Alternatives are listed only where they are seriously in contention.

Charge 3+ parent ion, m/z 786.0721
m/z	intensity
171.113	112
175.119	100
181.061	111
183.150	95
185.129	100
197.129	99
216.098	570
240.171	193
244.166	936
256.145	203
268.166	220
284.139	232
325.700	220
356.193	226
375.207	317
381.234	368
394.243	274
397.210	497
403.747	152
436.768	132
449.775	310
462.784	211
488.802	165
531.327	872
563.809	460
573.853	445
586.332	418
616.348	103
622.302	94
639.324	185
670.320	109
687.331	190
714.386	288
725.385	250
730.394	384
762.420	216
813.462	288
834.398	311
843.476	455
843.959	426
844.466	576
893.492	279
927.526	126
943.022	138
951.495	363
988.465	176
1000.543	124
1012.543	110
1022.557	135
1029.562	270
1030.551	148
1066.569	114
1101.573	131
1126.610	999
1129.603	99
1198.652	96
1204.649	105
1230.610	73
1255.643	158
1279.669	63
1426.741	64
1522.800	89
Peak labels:
244.166  y2
375.207  y3
616.348  y5
730.394  y6
843.476  y7
1029.562  y8
1126.610  y9
563.809  y9++
1255.643  y10
1522.800  y13
216.098  b2
687.331  b6
834.398  b7
988.465  b9
1101.573  b10
1230.610  b11
1012.543  y8-NH3
268.166  int PGI
356.193  int LNQ
397.210  int PGIE
639.324  int PWLNQ
Sequence: SQLTEQFPGIEPWLNQIMPK (confidence 99%)
Calculated monoisotopic mass: 2355.1933 Da | Protein: Malignant T-cell-amplified sequence 2 (Mcts2, Q9CQ21) | Stretches of unproven order: S1-Q2, L3-Q6, P8-G9, Q16-I17, P19-K20

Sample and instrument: Biological source: Mus musculus. Conditions of this sample: material: nuclear extract; extract: GFP-trap immunoprecipitate. Peptides were generated by digestion with trypsin. Fragmentation by HCD; spectra measured on Q Exactive HF-X.